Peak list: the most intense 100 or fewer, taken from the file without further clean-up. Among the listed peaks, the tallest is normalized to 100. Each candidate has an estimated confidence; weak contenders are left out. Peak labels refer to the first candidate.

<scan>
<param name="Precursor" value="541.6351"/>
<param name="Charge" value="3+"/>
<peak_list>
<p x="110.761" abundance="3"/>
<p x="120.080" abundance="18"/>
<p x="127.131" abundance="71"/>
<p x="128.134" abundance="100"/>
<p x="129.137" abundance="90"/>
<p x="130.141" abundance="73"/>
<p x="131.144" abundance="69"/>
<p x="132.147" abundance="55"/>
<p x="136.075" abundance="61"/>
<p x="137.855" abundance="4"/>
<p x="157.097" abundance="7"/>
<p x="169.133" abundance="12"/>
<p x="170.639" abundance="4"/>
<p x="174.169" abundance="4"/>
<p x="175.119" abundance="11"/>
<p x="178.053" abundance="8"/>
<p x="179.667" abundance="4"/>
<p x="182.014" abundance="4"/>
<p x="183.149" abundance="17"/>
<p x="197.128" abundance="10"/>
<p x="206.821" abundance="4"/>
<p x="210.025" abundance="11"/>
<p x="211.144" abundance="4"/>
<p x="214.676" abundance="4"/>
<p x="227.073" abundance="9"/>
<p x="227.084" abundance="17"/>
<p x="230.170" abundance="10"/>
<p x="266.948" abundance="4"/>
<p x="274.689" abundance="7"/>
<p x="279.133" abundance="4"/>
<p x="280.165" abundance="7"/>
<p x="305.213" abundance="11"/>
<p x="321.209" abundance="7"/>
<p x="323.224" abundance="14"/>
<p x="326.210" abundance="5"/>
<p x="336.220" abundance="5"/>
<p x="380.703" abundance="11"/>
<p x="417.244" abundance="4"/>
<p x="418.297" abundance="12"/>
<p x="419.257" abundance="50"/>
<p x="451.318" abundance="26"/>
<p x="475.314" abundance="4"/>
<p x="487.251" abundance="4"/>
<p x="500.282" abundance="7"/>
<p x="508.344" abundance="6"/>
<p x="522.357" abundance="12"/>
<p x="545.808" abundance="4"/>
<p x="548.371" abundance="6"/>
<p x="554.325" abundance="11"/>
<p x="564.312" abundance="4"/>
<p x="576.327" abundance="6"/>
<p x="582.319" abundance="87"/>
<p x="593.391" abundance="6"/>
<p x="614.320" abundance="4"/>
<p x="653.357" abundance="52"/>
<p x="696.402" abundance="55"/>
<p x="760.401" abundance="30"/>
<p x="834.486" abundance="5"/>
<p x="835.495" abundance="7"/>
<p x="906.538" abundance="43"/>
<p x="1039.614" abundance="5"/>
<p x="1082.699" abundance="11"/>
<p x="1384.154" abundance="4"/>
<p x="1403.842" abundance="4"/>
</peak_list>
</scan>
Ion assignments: reporter ion = 127.131, reporter ion = 128.134, reporter ion = 129.137, reporter ion = 130.141, reporter ion = 131.144, reporter ion = 132.147, immonium Y = 136.075, internal-PV-CO = 169.133, y1 = 175.119, internal-PL-CO = 183.149, internal-PV = 197.128, internal-PL = 211.144, cleaved tag = 305.213, y6++ = 380.703, y3 = 417.244, b1 = 419.257, y4-CH4SO = 500.282, a2 = 554.325, b2-H2O = 564.312, b2 = 582.319, b3 = 653.357, y6-CH4SO = 696.402, y6 = 760.401, y8-CH4SO = 906.538
Hits:
1. [+304.2071]-NYAPLPVM[+15.9949]LER | 0.98
PTMs: a TMTpro tag on the N-terminus and oxidation on M8
Formula: C67[13C]7H120N16[15N]2O20S
Monoisotopic mass: 1621.8823 Da
Mass error: +0.7 ppm
Matched intensity: 76%
Measured neutral mass: 1621.883 Da
Order not fixed by the main ion series: P4-L5, P6-M8, L9-E10

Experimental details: Proteins were proteolysed with trypsin. The measurements were made on Orbitrap Exploris 480. Multiply charged fragments may be listed at their singly charged m/z, since the data were charge-deconvoluted.